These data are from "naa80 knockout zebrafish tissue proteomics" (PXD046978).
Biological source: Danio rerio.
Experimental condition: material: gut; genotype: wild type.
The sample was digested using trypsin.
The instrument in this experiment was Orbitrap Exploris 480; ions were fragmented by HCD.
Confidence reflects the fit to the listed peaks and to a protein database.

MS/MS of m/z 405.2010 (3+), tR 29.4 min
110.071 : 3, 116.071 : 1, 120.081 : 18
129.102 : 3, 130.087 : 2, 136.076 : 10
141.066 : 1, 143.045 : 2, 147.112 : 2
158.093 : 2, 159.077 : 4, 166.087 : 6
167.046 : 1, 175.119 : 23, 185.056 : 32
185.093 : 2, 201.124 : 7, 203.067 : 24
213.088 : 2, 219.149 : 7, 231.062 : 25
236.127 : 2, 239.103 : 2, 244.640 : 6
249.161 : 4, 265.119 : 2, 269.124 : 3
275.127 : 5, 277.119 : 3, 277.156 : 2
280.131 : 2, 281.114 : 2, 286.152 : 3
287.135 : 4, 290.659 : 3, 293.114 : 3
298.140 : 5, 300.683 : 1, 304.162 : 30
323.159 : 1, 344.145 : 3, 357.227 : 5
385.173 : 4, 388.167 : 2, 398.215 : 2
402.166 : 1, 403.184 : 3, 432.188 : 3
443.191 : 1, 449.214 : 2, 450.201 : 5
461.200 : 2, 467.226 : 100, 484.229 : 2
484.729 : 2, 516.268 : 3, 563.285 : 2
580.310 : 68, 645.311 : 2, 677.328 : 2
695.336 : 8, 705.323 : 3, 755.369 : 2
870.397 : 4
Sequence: SLSDIMVYER with an M+1 precursor, probable, 90%
PTMs: none
Cleavages seen: 7 of 9
Precursor neutral mass: 1212.581 Da (M+1 peak)
Identified fragments: 136.076 = imm Y; 158.093 = y1-NH3; 175.119 = y1; 185.056 = SD-H2O internal; 201.124 = b2; 203.067 = SD internal; 265.119 = YE-CO internal; 286.152 = y2-H2O; 287.135 = y2-NH3; 293.114 = YE internal; 304.162 = y2; 385.173 = b4-H2O; 403.184 = b4; 449.214 = y3-H2O; 450.201 = y3-NH3; 467.226 = y3; 516.268 = b5; 563.285 = y9^2